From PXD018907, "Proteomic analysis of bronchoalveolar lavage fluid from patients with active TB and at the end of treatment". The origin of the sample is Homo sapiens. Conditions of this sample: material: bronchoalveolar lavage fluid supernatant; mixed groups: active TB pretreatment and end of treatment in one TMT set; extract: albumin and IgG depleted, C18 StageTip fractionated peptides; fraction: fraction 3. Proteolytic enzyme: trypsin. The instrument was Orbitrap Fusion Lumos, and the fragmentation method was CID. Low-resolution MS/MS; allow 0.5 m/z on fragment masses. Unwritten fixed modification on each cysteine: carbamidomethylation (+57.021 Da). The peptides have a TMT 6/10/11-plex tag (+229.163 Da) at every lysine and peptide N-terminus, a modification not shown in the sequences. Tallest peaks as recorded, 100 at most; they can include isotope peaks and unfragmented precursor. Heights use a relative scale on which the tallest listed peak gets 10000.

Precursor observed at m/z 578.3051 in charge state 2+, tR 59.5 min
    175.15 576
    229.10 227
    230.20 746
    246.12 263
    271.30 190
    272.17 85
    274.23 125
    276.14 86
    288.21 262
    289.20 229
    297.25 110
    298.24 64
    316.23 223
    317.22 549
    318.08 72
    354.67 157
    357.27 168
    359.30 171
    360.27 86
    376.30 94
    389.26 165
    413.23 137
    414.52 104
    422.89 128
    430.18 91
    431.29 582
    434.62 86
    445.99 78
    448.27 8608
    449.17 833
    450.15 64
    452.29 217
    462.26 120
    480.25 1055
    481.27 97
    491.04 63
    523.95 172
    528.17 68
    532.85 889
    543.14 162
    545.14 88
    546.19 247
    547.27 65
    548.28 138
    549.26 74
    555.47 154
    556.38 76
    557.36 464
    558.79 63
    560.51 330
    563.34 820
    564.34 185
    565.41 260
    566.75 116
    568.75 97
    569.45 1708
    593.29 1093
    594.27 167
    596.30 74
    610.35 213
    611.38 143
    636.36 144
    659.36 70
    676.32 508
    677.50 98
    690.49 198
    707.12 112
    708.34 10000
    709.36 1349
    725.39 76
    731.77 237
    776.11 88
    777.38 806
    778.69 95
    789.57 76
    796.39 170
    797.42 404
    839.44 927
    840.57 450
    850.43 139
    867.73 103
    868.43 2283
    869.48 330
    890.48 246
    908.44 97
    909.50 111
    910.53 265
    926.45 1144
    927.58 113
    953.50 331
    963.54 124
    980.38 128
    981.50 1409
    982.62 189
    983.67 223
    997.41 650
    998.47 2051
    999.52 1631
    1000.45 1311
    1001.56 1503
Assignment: SYLDCIR, probability 0.99
Modifications: only the fixed ones
Chemical formula: C47[13C]4H83N12[15N]O15S
Monoisotopic mass: 1154.5957 Da
Error: -0.0 ppm
Matched intensity: 64%
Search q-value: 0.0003
Source protein: Serotransferrin (TF, P02787)
Cleavage: one end was not made by the enzyme
Order taken from the database: none
Peak identities:
- 175.15: y1
- 288.21: y2
- 317.22: b1
- 431.29: y3-NH3
- 448.27: y3
- 449.17: y3 M+1
- 452.29: a2
- 480.25: b2
- 481.27: b2 M+1
- 546.19: y4-NH3
- 547.27: y4-NH3 M+1
- 563.34: y4
- 564.34: y4 M+1
- 565.41: a3
- 569.45: precursor-H2O(2+)
- 593.29: b3
- 594.27: b3 M+1
- 676.32: y5
- 677.50: y5 M+1
- 708.34: b4
- 709.36: b4 M+1
- 839.44: y6
- 840.57: y6 M+1
- 868.43: b5
- 869.48: b5 M+1
- 953.50: a6
- 981.50: b6
- 982.62: b6 M+1